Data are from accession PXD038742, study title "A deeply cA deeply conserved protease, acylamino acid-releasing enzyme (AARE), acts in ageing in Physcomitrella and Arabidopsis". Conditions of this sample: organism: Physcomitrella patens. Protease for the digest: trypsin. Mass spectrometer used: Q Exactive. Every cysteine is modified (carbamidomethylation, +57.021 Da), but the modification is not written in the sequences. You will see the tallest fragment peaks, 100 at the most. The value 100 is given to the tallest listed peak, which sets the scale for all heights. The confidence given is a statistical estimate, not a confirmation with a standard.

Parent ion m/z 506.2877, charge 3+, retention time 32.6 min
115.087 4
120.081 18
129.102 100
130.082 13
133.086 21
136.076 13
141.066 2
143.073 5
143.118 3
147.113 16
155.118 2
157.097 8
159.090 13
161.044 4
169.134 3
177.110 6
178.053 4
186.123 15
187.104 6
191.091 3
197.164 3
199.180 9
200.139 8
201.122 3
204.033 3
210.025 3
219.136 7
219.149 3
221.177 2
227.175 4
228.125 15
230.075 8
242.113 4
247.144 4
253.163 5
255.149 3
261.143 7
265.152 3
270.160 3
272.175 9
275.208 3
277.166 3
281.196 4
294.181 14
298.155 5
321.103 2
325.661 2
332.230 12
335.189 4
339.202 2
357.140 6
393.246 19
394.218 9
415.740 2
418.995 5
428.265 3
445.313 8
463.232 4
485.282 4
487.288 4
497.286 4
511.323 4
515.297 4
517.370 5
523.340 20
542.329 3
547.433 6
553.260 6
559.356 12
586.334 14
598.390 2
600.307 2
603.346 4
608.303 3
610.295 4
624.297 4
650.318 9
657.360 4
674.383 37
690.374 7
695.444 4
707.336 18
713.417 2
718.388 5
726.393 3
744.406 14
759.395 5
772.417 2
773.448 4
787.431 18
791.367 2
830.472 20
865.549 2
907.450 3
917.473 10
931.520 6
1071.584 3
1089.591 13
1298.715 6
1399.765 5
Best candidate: KWISATGVDNIGKK
Probability correct: 0.99
Also possible: none close
Molecular formula: C68H113N19O20; Theoretical neutral mass: 1515.8409 Da; Bonds covered: 11 of 13; Neutral mass: 1515.841 Da; Order not shown by the fragments: K1-I3
Explained peaks: 129.102 is y1-H2O, 147.113 is y1, 159.090 is immonium W, 275.208 is y2, 298.155 is b2-NH3, 332.230 is y3, 335.189 is b6-H2O^2, 415.740 is y8^2, 428.265 is b3, 445.313 is y4, 497.286 is b4-H2O, 515.297 is b4, 542.329 is y5-NH3, 559.356 is y5, 586.334 is b5, 657.360 is y6-NH3, 674.383 is y6, 726.393 is b7-H2O, 744.406 is b7, 773.448 is y7, 830.472 is y8, 931.520 is y9, 1071.584 is y11-H2O, 1089.591 is y11